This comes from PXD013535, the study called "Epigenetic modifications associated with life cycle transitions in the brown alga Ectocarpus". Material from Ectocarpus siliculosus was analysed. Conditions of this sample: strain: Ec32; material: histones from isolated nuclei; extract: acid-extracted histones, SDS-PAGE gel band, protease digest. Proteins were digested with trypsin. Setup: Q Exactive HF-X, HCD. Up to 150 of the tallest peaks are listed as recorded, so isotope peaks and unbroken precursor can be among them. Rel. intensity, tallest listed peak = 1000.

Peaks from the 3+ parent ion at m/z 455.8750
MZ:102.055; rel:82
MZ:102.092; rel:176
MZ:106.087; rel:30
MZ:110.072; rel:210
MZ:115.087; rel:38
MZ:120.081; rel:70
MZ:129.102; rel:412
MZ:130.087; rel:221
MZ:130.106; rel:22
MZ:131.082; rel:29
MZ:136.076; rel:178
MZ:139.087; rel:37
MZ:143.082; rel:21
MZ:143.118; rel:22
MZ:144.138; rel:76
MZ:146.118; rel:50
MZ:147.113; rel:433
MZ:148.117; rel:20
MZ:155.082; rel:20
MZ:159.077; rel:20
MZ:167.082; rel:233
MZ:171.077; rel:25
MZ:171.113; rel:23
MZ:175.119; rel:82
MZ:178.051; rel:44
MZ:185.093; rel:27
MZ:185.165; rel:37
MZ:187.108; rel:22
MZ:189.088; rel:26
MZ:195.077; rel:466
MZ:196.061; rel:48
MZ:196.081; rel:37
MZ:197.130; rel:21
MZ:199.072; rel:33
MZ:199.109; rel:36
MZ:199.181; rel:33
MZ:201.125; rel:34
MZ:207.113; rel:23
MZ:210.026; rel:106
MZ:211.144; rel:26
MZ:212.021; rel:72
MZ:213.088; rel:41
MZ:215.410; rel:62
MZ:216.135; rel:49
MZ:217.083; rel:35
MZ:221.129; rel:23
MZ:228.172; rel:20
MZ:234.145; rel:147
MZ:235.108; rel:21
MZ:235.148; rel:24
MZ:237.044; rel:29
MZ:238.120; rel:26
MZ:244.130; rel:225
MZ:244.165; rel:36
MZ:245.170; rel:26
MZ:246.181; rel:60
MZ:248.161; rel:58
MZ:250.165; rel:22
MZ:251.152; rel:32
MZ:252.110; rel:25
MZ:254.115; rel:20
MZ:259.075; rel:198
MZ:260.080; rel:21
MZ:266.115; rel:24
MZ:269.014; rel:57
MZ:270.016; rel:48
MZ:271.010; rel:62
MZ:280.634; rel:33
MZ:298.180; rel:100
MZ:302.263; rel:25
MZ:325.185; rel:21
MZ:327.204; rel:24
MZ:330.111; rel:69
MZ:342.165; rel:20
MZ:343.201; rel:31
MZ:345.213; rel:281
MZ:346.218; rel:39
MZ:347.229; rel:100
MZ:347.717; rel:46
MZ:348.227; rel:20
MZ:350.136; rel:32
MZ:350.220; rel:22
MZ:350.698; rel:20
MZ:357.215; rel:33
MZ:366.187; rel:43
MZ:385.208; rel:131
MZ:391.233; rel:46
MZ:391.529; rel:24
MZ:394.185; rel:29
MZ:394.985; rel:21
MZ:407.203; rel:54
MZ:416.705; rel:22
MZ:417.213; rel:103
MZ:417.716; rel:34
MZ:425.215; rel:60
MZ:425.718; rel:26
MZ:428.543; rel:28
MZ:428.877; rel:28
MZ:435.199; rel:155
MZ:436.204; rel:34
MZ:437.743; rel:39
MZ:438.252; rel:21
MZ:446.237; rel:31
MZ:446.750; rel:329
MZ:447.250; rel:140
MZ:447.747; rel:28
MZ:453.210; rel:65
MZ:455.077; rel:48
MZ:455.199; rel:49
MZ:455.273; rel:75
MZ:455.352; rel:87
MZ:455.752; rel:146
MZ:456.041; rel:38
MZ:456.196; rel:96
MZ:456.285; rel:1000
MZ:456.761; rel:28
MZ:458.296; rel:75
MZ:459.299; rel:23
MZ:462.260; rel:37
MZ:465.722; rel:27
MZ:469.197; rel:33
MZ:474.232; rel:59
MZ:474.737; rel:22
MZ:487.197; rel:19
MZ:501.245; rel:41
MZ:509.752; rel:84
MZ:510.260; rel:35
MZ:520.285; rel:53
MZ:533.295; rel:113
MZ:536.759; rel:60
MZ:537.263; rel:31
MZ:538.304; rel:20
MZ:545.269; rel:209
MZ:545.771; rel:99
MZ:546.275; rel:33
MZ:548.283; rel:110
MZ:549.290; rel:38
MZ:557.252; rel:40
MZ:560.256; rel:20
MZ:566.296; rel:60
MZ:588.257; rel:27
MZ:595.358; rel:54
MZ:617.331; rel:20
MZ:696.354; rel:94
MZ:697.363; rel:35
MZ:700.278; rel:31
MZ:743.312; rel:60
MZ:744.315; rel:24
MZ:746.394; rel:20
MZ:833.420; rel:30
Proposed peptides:
* EM(ox)AANHYADLSK 0.99
Chemical formula: C57H88N16O21S
Precursor error: +0.1 ppm
Backbone bonds with an ion: 10 of 11
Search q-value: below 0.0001
Source protein: nucleoside-diphosphate kinase (Esi_0101_0041, D7FGR6)
Residues: 129-140
Ions assigned:
  147.113 y1
  129.102 y1-H2O
  130.087 y1-NH3
  110.072 immonium H
  545.269 y10++
  259.075 b2-H2O
  136.076 immonium Y
  234.145 y2
  533.295 y5
  417.213 y7++
  347.229 y3
  545.771 y10++ 13C
  696.354 y6
  509.752 y9++
  102.055 a1
  330.111 b3-H2O
  536.759 y10-NH3++
  474.232 y8++
  216.135 y2-H2O
  501.245 y9-NH3++
  213.088 b2-CH4SO
  462.260 y4
  697.363 y6 13C
  417.716 y7++ 13C
  546.275 y10++ 13C2
  350.136 int(YAD)
  537.263 y10-NH3++ 13C
  833.420 y7
  394.185 int(AANH)
  465.722 y8-NH3++
  235.148 y2 13C
  474.737 y8++ 13C
  130.106 y1-H2O 13C
  260.080 b2-H2O 13C
  148.117 y1 13C
  487.197 int(HYAD)
Probably mixed in: ESVHIPTK/2 at m/z 455.75, with b2 217.083, y2 248.161, y3 345.213, b4 453.210, y4 458.296, b5 566.296, y5 595.358